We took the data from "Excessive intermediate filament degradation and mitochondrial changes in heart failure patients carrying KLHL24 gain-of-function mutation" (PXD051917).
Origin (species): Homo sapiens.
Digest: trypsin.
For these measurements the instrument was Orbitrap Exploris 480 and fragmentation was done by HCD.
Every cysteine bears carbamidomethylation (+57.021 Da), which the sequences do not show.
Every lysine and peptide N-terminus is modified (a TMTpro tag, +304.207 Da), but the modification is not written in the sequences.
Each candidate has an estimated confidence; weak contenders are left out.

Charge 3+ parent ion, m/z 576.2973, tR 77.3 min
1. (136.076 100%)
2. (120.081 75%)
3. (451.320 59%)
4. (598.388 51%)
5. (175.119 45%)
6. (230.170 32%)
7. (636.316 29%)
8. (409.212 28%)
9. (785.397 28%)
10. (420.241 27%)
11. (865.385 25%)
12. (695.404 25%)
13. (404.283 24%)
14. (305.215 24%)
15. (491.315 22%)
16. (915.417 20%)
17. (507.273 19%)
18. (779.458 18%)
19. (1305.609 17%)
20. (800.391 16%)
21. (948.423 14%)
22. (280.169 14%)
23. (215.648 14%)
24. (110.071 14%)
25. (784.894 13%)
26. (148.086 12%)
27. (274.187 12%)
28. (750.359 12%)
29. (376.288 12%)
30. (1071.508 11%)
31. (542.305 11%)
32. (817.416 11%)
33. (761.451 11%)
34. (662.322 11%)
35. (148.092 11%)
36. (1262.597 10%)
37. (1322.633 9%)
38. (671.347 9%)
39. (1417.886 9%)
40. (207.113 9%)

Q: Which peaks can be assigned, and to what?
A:
| m/z | ion |
|---|---|
| 120.081 | imm(F) |
| 136.076 | imm(Y) |
| 305.215 | tag ion |
| 420.241 | b(1) |
| 451.320 | y(1) |
| 507.273 | b(2) |
| 598.388 | y(2) |
| 636.316 | b(3) |
| 750.359 | b(4) |
| 761.451 | y(3) |
| 865.385 | b(5) |
| 948.423 | b(6)-H2O |

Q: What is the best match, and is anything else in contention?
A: DSENDTYFK (firm, 99%)

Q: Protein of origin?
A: Nesprin-2 (SYNE2, Q8WXH0), residues 319 to 327.

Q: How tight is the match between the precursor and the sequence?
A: The computed m/z is 576.2975; the error is therefore -0.3 ppm.

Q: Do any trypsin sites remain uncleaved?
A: None were missed.

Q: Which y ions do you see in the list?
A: y1, y2 and y3.